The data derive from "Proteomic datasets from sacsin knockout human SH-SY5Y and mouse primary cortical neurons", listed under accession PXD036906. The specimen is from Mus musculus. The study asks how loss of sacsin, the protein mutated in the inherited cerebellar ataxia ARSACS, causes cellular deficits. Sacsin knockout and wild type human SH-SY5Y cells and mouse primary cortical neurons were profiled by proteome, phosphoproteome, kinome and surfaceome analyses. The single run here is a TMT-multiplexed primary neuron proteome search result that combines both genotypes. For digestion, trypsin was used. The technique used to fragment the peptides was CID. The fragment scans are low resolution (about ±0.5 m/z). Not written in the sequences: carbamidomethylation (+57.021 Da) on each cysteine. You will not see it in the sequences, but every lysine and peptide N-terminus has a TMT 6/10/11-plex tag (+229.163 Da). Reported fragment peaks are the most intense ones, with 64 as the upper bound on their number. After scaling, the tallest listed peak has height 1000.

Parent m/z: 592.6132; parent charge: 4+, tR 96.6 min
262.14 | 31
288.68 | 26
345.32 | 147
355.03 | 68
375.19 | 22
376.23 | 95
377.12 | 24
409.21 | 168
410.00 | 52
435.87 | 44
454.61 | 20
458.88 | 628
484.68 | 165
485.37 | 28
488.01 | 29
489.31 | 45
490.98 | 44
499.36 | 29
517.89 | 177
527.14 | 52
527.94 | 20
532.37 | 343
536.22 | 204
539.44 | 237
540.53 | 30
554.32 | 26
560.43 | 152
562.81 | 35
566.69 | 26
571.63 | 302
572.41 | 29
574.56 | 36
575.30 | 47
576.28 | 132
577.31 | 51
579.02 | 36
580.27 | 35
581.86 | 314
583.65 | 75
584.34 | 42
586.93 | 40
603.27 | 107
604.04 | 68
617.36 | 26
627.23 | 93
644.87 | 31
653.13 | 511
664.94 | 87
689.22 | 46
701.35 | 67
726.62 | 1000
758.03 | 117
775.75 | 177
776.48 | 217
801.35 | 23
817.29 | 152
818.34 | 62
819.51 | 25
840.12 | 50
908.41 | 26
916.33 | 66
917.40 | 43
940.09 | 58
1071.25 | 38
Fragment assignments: 376.23 = y1 +K, 489.31 = y2 +L, 617.36 = y3 +Q, 539.44 = y7(2+), 603.27 = y8(2+) +Q, 653.13 = y9(2+) +V, 726.62 = y10(2+) +F, 484.68 = y10(3+), 776.48 = y11(2+) +V, 517.89 = y11(3+), 840.12 = y12(2+) +Q, 560.43 = y12(3+), 576.28 = b3 +QAF, 345.32 = b4(2+) +L, 817.29 = b5 +Q, 409.21 = b5(2+), 458.88 = b6(2+) +V, 532.37 = b7(2+) +F, 581.86 = b8(2+) +V, 940.09 = b14(2+), 377.12 = y1 13C, 577.31 = b3 13C, 818.34 = b5 13C
Leading candidate: QAFLQVFVQPHILQLK
Probability: 99%
Modifications: only the fixed ones
Precursor error: -0.3 ppm
Matched intensity: 68%
Protein: Neural cell adhesion molecule 2 (Ncam2, O35136)
Species: Mus musculus
Order taken from the database: Q1-F3, P10-L13